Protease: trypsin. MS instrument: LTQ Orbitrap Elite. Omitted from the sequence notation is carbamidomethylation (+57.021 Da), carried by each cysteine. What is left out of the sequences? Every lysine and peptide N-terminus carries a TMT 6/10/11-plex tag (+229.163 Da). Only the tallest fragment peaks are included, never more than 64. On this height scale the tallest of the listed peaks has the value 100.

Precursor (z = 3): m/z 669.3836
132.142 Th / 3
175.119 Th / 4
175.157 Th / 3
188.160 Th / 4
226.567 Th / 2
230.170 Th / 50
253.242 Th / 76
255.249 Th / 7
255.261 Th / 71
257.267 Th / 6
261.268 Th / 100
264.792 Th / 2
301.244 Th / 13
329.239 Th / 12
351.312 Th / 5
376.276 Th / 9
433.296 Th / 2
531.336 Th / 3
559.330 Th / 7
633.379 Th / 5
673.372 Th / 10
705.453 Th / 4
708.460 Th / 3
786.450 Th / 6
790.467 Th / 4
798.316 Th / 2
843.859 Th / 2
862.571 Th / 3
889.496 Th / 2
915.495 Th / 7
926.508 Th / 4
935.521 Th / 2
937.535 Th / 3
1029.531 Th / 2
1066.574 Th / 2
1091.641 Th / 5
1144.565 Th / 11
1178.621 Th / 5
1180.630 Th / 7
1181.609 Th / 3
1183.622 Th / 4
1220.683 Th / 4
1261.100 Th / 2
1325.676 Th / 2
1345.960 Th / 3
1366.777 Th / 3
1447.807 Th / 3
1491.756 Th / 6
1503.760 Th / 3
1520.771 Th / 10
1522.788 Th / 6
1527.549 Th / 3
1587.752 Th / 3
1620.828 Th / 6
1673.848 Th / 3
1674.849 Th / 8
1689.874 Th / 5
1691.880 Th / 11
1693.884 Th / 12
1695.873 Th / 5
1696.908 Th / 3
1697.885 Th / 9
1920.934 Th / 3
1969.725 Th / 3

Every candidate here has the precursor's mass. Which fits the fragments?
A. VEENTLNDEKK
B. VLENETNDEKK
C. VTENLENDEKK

VTENLENDEKK, listed as C.

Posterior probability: 99%
Assigned peaks: {"230.170": "cleaved tag", "301.244": "a1", "329.239": "b1", "376.276": "y1", "531.336": "a3", "559.330": "b3", "673.372": "b4", "786.450": "b5", "862.571": "y3", "915.495": "b6", "1029.531": "b7", "1091.641": "y5", "1144.565": "b8", "1220.683": "y6", "1447.807": "y8"}